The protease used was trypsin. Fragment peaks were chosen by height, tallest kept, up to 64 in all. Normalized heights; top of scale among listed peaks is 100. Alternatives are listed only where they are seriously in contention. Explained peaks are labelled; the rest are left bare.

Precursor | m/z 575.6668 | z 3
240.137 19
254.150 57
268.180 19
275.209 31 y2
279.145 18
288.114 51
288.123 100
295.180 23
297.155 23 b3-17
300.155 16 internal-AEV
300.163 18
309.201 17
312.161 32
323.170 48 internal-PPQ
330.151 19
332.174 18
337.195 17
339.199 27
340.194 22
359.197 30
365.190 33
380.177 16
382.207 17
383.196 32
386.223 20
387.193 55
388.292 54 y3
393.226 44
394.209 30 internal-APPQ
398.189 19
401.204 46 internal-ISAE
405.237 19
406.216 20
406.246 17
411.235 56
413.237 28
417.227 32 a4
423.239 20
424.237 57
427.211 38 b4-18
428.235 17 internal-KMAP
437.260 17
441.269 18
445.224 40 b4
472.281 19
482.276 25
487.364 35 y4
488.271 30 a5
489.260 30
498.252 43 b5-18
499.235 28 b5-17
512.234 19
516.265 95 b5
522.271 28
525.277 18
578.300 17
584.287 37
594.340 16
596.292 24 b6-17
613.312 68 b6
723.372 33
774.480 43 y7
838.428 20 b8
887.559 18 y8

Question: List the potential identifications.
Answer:
1) GQKMAPPQISAEVLKK 0.99

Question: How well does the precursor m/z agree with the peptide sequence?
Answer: The error is +7.6 ppm relative to the theoretical m/z of 575.6624.

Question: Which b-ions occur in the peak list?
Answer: b4, b5, b6 and b8.